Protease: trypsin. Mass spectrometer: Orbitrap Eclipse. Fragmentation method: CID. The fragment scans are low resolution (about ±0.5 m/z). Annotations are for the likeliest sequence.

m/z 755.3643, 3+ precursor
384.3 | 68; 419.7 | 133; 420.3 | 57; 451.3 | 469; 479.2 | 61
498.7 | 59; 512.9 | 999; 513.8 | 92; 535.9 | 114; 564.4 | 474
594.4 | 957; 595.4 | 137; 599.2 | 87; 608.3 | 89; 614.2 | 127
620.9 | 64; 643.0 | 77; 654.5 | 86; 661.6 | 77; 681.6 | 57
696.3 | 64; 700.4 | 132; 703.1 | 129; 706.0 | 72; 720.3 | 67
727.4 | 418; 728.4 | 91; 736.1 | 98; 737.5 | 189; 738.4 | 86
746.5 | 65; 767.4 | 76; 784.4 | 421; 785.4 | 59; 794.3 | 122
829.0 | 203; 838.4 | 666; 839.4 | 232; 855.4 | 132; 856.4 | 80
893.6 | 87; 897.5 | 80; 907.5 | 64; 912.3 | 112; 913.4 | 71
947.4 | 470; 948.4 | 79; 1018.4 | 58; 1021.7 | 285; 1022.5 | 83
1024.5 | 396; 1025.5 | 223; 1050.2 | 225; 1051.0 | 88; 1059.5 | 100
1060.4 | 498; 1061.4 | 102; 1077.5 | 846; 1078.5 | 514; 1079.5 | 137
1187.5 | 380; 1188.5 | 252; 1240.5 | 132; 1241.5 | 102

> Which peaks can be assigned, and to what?
479.2: y4 | 608.3: y5 | 794.3: y6 | 1077.5: y8 | 1240.5: y9 | 696.3: b3 | 767.4: b4 | 838.4: b5 | 1024.5: b6 | 512.9: b6^2+ | 1187.5: b7 | 594.4: b7^2+ | 643.0: b8^2+ | 736.1: b9^2+ | 829.0: b10^2+ | 893.6: b11^2+ | 1021.7: b13^2+ | 1050.2: b14^2+ | 1059.5: y8-H2O | 839.4: b5 13C | 1025.5: b6 13C | 1078.5: y8 13C | 1188.5: b7 13C | 1241.5: y9 13C

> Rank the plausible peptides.
[TMTpro]-YVEAAWYPWWEQQGF
Estimated confidence: secure, 99%
Next best: nothing close

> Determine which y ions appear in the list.
y4, y5, y6, y8 and y9.